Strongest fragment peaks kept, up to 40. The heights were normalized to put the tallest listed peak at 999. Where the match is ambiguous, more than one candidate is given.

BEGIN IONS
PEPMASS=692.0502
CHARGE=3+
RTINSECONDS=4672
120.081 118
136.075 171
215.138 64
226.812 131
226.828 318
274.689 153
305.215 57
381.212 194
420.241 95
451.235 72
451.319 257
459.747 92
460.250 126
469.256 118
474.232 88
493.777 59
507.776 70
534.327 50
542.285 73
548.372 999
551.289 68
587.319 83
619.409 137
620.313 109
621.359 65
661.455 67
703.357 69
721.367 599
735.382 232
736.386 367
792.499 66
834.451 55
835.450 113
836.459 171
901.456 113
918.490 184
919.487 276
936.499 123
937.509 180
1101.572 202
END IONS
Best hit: (tmtpro)-GEETPTLSYMLPK(tmtpro)
Confidence in the match: 99%
Error: -1.2 ppm; Matched intensity: 43%; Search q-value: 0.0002; Order not fixed by the main ion series: G1-T4, P5-Y9
Ions assigned: Y immonium = 136.08 | TL internal = 215.14 | y2²⁺ = 274.69 | intact tag = 305.22 | y1 = 451.32 | y2 = 548.37 | y3 = 661.46 | b4-H2O = 703.36 | b4 = 721.37 | y4 = 792.50 | b6-H2O = 901.46 | b8-H2O = 1101.57

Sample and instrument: Proteolysis was carried out with trypsin. Acquisition instrument: Orbitrap Fusion Lumos.